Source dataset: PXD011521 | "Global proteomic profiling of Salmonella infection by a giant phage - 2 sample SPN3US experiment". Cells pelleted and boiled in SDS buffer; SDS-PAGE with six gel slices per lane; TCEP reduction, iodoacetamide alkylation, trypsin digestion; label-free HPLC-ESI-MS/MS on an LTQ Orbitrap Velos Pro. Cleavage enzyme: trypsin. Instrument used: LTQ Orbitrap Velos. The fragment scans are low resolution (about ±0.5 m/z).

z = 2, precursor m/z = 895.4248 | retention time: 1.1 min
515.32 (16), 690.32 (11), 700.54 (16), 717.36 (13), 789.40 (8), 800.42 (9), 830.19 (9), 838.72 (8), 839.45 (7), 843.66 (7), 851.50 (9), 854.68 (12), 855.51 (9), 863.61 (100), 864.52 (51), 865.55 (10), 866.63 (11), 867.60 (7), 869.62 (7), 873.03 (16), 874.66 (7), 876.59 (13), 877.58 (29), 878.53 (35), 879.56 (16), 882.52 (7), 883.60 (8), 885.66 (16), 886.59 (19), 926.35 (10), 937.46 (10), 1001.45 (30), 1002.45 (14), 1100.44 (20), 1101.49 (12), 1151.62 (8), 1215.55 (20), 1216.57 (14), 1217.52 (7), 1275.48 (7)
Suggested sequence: AGFDAIDVHM(ox)SDLLGGR, probable, 90%
Modified residues: oxidation on M10
Calculated mass: 1788.8465 Da
Error: -6.4 ppm
Precursor neutral mass: 1788.835 Da
Order not fixed by the main ion series: A1-D4, A5-I6, S11-D12, L13-R17
Fragment ions: 515.32: y5, 690.32: b7, 700.54: y13^2, 717.36: y7, 789.40: b8, 886.59: prec-H2O^2, 926.35: b9, 1001.45: y9, 1002.45: y9 13C, 1100.44: y10, 1101.49: y10 13C, 1215.55: y11, 1216.57: y11 13C, 1275.48: b12